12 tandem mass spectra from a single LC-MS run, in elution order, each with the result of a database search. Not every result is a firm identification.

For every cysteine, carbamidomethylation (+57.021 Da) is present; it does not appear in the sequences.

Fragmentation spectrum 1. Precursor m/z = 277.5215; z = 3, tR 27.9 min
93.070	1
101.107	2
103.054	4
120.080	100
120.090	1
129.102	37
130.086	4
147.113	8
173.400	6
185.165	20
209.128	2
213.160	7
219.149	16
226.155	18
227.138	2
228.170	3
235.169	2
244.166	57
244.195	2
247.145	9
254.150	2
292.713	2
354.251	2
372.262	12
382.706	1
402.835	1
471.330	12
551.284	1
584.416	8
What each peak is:
- 101.11: immonium K
- 120.08: immonium F
- 129.10: y1-H2O
- 130.09: y1-NH3
- 147.11: y1
- 185.17: int VL-CO
- 213.16: int VL
- 219.15: a2
- 226.16: y2-H2O
- 227.14: y2-NH3
- 228.17: int VK
- 244.17: y2
- 247.15: b2
- 292.71: y5²⁺
- 354.25: y3-H2O
- 372.26: y3
- 471.33: y4
- 584.42: y5
Best candidate: FVLVKPK
Assignment confidence: confident
Theoretical neutral mass: 829.5426 Da | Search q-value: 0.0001 | Protein match: Inner membrane protein YghB (yghB1, A0A0D8FXS9) | Neutral mass: 829.543 Da | Order taken from the database: F1-V2

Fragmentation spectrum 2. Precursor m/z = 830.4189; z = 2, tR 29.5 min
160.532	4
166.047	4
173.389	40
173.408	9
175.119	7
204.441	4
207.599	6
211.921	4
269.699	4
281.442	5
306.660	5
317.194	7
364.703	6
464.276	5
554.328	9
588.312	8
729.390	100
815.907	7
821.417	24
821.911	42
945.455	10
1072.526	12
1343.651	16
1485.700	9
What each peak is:
- 175.12: y1
- 317.19: y3
- 588.31: y6
- 729.39: y13²⁺
- 821.42: parent-H2O²⁺
- 821.91: parent-NH3²⁺
- 945.46: y9
- 1072.53: b9
- 1343.65: b12
- 1485.70: b14
Best candidate: SDKIRDDLEAAEAAR
Assignment confidence: fairly confident
Theoretical neutral mass: 1658.8224 Da | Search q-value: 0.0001 | Protein match: ATP synthase subunit b (atpF, A0A0D8FWR0) | Neutral mass: 1658.823 Da | Order taken from the database: S1-D2, K3-D6, D7-E9, A10-E12

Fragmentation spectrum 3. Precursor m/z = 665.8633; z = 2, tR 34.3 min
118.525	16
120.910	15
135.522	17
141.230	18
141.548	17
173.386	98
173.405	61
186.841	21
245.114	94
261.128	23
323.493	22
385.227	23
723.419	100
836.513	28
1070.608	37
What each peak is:
- 261.13: b2
- 723.42: y6
- 836.51: y7
- 1070.61: y9
Best candidate: M(ox)LSFLPEPKPR
Assignment confidence: fairly confident
Theoretical neutral mass: 1329.7115 Da | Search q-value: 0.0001 | Protein match: NAD-specific glutamate dehydrogenase (gdhB, A0A0D8FYP6) | Neutral mass: 1329.712 Da | Order taken from the database: M1-L2, S3-F4, P6-R11

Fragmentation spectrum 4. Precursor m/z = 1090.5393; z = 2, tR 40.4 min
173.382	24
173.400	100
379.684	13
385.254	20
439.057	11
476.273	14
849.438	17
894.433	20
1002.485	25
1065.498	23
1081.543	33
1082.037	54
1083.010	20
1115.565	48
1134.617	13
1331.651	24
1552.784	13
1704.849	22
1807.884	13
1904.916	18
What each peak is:
- 476.27: y4
- 849.44: y8
- 894.43: b16-H2O²⁺
- 1002.49: b8
- 1065.50: y10
- 1081.54: parent-H2O²⁺
- 1082.04: parent-NH3²⁺
- 1115.57: b9
- 1331.65: b11
- 1904.92: b17
Best candidate: MRDLLNQMLSESTGQTVEK
Assignment confidence: fairly confident
Theoretical neutral mass: 2179.0613 Da | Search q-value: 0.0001 | Protein match: ATP-dependent Clp protease proteolytic subunit (clpP, A0A0D8FXX7) | Neutral mass: 2179.064 Da | Order taken from the database: M1-M8, S10-E11, S12-Q15, T16-V17, E18-K19

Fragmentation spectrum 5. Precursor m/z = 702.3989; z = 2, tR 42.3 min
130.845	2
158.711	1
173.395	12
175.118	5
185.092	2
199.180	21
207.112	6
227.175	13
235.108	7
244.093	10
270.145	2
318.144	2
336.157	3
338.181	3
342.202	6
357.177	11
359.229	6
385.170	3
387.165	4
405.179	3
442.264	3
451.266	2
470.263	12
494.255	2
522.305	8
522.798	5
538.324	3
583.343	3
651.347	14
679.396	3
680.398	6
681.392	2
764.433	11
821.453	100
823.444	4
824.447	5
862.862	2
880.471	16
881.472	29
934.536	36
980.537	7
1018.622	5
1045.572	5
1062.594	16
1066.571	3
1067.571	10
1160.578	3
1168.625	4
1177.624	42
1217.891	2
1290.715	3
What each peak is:
- 175.12: y1
- 199.18: a2
- 227.18: b2
- 244.09: int DQ
- 338.18: y2
- 342.20: b3
- 357.18: int LDQ
- 442.26: a4
- 451.27: y3
- 470.26: b4
- 522.31: y4
- 522.80: y9-H2O²⁺
- 583.34: b5
- 651.35: y5
- 764.43: y6
- 821.45: y7
- 934.54: y8
- 1045.57: y9-NH3
- 1062.59: y9
- 1177.62: y10
- 1290.72: y11
Best candidate: LLDQIGIEAIYR
Assignment confidence: confident
Theoretical neutral mass: 1402.7820 Da | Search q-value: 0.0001 | Protein match: Putative cysteine desulfurase (csd2, A0A0D8FWW1) | Neutral mass: 1402.783 Da | Order taken from the database: none
Further peaks fit a co-eluting peptide: SFTSVGGSPFFIR/2 at m/z 701.36, with b2 235.11, b3 336.16, y5 679.40, y7 823.44, y8 880.47, y10 1066.57

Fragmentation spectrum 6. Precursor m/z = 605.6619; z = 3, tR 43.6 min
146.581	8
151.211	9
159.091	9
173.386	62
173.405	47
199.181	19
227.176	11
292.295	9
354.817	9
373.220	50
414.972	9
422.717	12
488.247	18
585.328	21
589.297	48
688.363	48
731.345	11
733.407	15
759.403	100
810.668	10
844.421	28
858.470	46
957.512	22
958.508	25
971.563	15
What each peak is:
- 199.18: a2
- 227.18: b2
- 373.22: y3
- 488.25: y4
- 585.33: b6
- 589.30: y5
- 688.36: y6
- 759.40: y7
- 844.42: b8
- 858.47: y8
- 957.51: b9
- 958.51: b9+i
- 971.56: y9
Best candidate: LIDSGVMQIVAVTDPTR
Assignment confidence: confident
Theoretical neutral mass: 1813.9608 Da | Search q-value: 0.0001 | Protein match: Regulatory protein AsnC (asnC, A0A0D8FZ08) | Neutral mass: 1813.964 Da | Order taken from the database: D3-V6, M7-Q8, P15-R17

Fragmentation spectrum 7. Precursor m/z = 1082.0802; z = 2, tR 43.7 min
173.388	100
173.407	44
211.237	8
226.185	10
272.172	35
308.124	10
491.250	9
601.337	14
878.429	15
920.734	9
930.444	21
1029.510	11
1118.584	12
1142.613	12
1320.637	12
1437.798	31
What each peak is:
- 272.17: y2
- 930.44: y8
- 1029.51: y9
- 1142.61: y10
- 1437.80: y13
Best candidate: LLANADQPVVLVGNVSWDPR
Assignment confidence: fairly confident
Theoretical neutral mass: 2162.1484 Da | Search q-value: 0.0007 | Protein match: ATP-dependent zinc metalloprotease FtsH (ftsH2, A0A0D8FQF6) | Neutral mass: 2162.146 Da | Order taken from the database: L1-Q7, P8-V10, G13-D18, P19-R20

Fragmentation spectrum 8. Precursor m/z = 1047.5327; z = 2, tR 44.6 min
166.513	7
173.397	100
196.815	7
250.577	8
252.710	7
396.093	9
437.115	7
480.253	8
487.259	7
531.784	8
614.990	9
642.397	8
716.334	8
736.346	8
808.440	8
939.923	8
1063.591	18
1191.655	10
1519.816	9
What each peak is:
- 480.25: y4
- 808.44: y8
- 1063.59: y11
- 1191.66: y12
- 1519.82: y15
Best candidate: GASNTGSTNLQAALSAAVAAYR
Assignment confidence: tentative
Neutral mass: 2093.051 Da

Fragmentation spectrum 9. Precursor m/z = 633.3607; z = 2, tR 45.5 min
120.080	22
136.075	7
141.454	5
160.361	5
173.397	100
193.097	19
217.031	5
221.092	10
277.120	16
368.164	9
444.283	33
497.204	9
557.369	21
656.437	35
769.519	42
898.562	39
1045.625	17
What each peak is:
- 120.08: immonium F
- 136.08: immonium Y
- 193.10: a2
- 221.09: b2
- 277.12: int FE
- 368.16: b3
- 444.28: y4
- 497.20: b4
- 557.37: y5
- 656.44: y6
- 769.52: y7
- 898.56: y8
- 1045.63: y9
Best candidate: GYFELVLPTVK
Assignment confidence: confident
Theoretical neutral mass: 1264.7067 Da | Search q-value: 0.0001 | Protein match: NUDIX domain protein (FEAC_12720, A0A0D8FXE7) | Neutral mass: 1264.707 Da | Order taken from the database: G1-Y2, P8-K11

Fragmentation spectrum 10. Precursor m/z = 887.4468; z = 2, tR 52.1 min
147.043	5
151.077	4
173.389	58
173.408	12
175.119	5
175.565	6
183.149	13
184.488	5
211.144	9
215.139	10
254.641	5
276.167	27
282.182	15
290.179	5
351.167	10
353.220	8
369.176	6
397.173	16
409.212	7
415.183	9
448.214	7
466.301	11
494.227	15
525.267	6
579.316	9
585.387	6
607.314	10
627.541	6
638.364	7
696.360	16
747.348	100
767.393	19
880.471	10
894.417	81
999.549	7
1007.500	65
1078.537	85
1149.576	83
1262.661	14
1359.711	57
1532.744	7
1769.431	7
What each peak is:
- 175.12: y1
- 183.15: int PL-CO
- 211.14: int PL
- 215.14: a2
- 276.17: y2
- 282.18: int PLA
- 353.22: int PLAA
- 397.17: b4-H2O
- 415.18: b4
- 448.21: y4
- 466.30: int PLAAL
- 494.23: b5-H2O
- 607.31: b6-H2O
- 696.36: b7
- 747.35: y7
- 767.39: b8
- 894.42: y8
- 1007.50: y9
- 1078.54: y10
- 1149.58: y11
- 1262.66: y12
- 1359.71: y13
Best candidate: ELGDPLAALFPMAGDTR
Assignment confidence: confident
Theoretical neutral mass: 1772.8767 Da | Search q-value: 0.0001 | Protein match: Peptidase M20 dimerisation domain-containing protein (FEAC_27960, A0A0D8FQP2) | Neutral mass: 1772.879 Da | Order taken from the database: E1-D4, P11-A13, G14-D15

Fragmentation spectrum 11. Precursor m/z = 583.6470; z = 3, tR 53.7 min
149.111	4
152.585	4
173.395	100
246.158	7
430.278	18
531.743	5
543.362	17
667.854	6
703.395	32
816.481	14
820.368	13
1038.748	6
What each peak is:
- 246.16: y2
- 430.28: y4
- 543.36: y5
- 703.40: y6
- 816.48: y7
- 820.37: b7
Best candidate: LDVYAEELLCLALAR
Assignment confidence: fairly confident
Theoretical neutral mass: 1747.9179 Da | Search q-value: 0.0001 | Protein match: Carbon monoxide dehydrogenase large chain (cutL1, A0A0D8FW69) | Neutral mass: 1747.919 Da | Order taken from the database: L1-E7, A12-L13, A14-R15

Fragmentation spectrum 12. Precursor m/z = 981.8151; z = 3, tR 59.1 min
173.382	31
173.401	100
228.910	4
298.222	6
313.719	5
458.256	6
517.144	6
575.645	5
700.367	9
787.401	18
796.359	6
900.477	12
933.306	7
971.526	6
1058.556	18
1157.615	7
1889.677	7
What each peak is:
- 700.37: y6
- 787.40: y7
- 900.48: y8
- 971.53: y9
- 1058.56: y10
- 1157.62: y11
Best candidate: SVTIDDMSLYQEIAGYVSAISPELADR
Assignment confidence: tentative
Neutral mass: 2942.423 Da

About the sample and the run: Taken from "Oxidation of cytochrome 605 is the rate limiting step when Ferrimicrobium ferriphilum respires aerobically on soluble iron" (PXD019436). The sample was prepared from Ferrimicrobium acidiphilum DSM 19497. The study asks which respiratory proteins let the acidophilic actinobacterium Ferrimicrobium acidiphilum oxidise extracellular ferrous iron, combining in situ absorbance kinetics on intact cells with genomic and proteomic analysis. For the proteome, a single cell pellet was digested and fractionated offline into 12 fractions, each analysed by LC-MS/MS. Experimental condition: run type: fraction series; strain: DSM 19497; material: cells; fraction: basic reverse phase fraction 02. Proteins were subjected to digestion with trypsin. Fragmentation was carried out by HCD, with Orbitrap Fusion as the instrument.